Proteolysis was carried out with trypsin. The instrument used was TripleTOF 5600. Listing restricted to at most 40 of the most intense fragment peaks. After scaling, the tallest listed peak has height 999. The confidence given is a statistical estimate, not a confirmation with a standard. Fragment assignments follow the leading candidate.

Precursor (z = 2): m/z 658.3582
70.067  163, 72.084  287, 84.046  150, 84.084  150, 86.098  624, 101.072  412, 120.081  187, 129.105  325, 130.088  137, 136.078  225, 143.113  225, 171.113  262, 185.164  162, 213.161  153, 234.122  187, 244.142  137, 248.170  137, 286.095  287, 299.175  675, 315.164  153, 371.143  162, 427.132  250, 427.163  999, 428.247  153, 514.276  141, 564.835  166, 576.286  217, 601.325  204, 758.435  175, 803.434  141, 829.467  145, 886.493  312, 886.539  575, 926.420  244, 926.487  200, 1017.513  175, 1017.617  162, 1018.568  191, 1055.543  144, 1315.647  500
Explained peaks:
y9	886.539
b2	171.113
b3	299.175
y1-H2O	129.105
y1-NH3	130.088
b10-NH3	926.420
a2	143.113
internal NSI	315.164
internal NSIL	428.247
Q-NH3 immonium	84.046
K-NH3 immonium	84.084
L/I immonium	86.098
Q immonium	101.072
ID: GIQMGAANSILIK
Match confidence: 90%
Alternative assignments: n/a
Modifications: none | Intensity explained: 40% | Backbone bonds with an ion: 3 of 12 | Species: Limosilactobacillus reuteri | Measured neutral mass: 1314.702 Da | Stretches of unproven order: G1-I2, G5-K13